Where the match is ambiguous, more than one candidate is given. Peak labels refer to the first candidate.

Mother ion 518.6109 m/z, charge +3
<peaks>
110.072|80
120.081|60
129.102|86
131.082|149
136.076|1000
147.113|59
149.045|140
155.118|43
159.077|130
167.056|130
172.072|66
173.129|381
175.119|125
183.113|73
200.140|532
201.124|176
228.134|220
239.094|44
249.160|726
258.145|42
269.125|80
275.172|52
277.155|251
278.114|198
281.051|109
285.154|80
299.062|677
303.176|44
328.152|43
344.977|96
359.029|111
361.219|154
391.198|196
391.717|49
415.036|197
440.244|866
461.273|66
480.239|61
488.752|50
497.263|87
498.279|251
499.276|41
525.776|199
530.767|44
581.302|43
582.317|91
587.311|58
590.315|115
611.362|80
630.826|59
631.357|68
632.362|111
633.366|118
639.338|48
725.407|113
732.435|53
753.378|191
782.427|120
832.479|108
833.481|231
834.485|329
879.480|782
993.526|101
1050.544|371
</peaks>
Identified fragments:
136.076,imm Y
440.244,y8^2
879.480,y8
249.160,a2
200.140,int. NI-28
1050.544,y10
277.155,b2
498.279,y4
228.134,int. NI
525.776,y10^2
278.114,int. YN
391.198,b3
361.219,y3
175.119,y1
782.427,y7
725.407,y6
993.526,y9
582.317,y11^2
497.263,y9^2
110.072,imm H
285.154,int. NIG
269.125,int. GNP
611.362,y5
172.072,int. GN
630.826,y12-17^2
488.752,y9-17^2
391.717,y7^2
639.338,y12^2
Possible peptides:
- IYNIGNPGNIHSVR: near certain
Modified residues: none | Matched intensity: 61% | Measured neutral mass: 1552.811 Da | Order not shown by the fragments: I1-Y2, S12-V13

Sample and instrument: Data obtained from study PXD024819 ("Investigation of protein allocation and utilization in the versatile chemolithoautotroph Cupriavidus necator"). The biological source of the sample is Cupriavidus necator H16. Digested with trypsin. Tandem mass spectra were obtained on Q Exactive HF by means of HCD fragmentation.